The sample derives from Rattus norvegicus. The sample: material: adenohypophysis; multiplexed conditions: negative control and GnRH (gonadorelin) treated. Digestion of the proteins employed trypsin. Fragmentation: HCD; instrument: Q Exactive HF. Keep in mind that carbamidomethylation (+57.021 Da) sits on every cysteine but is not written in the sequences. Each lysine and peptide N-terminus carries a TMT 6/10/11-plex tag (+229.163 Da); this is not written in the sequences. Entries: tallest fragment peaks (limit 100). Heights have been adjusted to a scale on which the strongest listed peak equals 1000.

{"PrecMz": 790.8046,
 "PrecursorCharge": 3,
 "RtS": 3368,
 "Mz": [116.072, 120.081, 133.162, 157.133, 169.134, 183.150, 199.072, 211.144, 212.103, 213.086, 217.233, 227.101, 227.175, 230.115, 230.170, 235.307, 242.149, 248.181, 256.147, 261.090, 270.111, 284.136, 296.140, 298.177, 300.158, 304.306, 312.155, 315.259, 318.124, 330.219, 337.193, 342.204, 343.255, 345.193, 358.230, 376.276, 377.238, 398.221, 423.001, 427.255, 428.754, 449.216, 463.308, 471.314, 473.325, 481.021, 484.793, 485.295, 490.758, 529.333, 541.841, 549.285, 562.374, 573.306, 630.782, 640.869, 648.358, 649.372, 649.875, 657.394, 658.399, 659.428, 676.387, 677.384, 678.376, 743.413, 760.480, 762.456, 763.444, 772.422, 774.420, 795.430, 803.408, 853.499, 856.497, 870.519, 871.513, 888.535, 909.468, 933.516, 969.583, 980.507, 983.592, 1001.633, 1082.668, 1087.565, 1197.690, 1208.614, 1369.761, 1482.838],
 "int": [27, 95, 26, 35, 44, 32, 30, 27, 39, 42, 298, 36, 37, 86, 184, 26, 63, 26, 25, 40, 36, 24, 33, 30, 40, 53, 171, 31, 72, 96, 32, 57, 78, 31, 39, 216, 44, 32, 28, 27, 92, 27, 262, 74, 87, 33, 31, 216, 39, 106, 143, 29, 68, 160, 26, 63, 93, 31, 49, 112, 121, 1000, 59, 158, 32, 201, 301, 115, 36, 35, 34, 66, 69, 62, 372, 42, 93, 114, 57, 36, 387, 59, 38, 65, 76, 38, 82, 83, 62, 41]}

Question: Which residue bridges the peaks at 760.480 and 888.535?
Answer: The peaks are 128.055 apart, matching glutamine (Q) with residue mass 128.059.

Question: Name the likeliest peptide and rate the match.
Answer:
#1 DLN(+0.98)GILLLDTALQTPVSK - 98%

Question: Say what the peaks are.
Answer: 376.28 = y1, 463.31 = y2, 562.37 = y3, 659.43 = y4, 330.22 = y4 2+, 760.48 = y5, 888.54 = y6, 1001.63 = y7, 345.19 = b1, 573.31 = b3, 743.41 = b5, 856.50 = b6, 969.58 = b7, 1082.67 = b8, 1197.69 = b9, 1369.76 = b11, 870.52 = y6-H2O, 871.51 = y6-NH3, 212.10 = QT-H2O internal, 227.18 = IL internal, 230.12 = QT internal, 242.15 = LQ internal, 298.18 = TPV internal, 342.20 = LLD internal, 230.17 = whole tag

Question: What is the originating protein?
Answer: Dual E2 ubiquitin-conjugating enzyme/E3 ubiquitin-protein ligase BIRC6 (Birc6, A0A0G2JZ53), residues 199 to 216.